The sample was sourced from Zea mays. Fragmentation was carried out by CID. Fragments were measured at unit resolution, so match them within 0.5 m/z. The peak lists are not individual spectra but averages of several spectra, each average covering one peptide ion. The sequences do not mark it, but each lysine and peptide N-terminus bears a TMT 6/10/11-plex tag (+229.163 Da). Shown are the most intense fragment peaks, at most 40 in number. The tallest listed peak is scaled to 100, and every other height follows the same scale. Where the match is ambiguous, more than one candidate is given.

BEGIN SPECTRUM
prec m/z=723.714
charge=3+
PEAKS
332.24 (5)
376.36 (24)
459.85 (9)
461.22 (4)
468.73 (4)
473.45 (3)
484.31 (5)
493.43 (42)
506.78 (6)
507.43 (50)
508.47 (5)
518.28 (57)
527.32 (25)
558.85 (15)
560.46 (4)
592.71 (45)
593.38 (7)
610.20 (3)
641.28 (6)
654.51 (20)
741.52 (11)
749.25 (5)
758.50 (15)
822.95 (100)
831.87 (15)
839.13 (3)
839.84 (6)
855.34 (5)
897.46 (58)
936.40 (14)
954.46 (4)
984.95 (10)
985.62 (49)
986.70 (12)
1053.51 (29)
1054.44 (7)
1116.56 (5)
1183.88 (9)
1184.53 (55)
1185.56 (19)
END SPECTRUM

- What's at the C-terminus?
  Lysine, written K.

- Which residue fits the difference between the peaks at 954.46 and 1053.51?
  The spacing comes out at 99.05. That corresponds to valine (V), residue mass 99.07.

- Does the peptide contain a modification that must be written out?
  No, there is none to report.

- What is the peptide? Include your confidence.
  QFNFTSVMPFSFMK, probability 99%

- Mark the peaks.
  y1 = 376.36; y6++ = 493.43; y2 = 507.43; y2 13C = 508.47; b7-H2O++ = 518.28; b7++ = 527.32; y7++ = 558.85; b8++ = 592.71; b9++ = 641.28; y3 = 654.51; y4 = 741.52; b11++ = 758.50; b12-H2O++ = 822.95; b12++ = 831.87; b13++ = 897.46; b6 = 954.46; y6 = 985.62; y6 13C = 986.70; b7 = 1053.51; b7 13C = 1054.44; y7 = 1116.56; b8 = 1184.53; b8 13C = 1185.56

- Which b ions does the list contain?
  b6, b7, b8, b9, b11, b12 and b13.

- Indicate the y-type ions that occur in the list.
  y1, y2, y3, y4, y6 and y7.

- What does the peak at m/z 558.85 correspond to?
  The signal at m/z 558.85 is annotated y7++: the last 7 residues (MPFSFMK), charge 2+.